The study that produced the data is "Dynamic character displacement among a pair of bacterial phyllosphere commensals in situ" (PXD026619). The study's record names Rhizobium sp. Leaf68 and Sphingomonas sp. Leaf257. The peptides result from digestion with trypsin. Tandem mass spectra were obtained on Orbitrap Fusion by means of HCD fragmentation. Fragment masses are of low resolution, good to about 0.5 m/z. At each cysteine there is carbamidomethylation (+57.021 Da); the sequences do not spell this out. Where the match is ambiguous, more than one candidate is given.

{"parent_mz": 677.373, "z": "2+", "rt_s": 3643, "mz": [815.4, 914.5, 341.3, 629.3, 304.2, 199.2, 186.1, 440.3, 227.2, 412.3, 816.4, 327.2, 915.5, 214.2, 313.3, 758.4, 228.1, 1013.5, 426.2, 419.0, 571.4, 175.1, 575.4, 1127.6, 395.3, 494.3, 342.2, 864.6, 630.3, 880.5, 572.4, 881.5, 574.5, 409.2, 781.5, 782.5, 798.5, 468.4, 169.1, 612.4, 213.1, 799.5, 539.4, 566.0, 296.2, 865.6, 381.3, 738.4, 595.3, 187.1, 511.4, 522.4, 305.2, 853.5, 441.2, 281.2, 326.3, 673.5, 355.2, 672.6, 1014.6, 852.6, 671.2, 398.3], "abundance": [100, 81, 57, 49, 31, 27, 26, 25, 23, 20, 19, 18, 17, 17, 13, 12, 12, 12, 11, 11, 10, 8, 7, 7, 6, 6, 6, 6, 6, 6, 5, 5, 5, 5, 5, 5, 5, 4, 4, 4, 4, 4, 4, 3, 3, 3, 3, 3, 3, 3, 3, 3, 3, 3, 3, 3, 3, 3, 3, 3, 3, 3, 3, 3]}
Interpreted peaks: y7 at 815.4 | y8 at 914.5 | b3 at 341.3 | y5 at 629.3 | y2 at 304.2 | a2 at 199.2 | b4 at 440.3 | b2 at 227.2 | a4 at 412.3 | y7 isotope at 816.4 | y8 isotope at 915.5 | a3 at 313.3 | y6 at 758.4 | y9 at 1013.5 | y3 at 419.0 | y1 at 175.1 | y10 at 1127.6 | y5 isotope at 630.3 | y7-NH3 at 798.5 | b5 at 539.4 | a5 at 511.4 | b5-NH3 at 522.4 | b4 isotope at 441.2 | y9 isotope at 1014.6
Plausible peptides:
1. ILNVVGEPIDER, 0.99
Mods: none; Calculated monoisotopic mass: 1352.7300 Da; Intensity explained: 70%; Bonds covered: 9 of 11; Observed mass: 1352.731 Da; Stretches of unproven order: P8-I9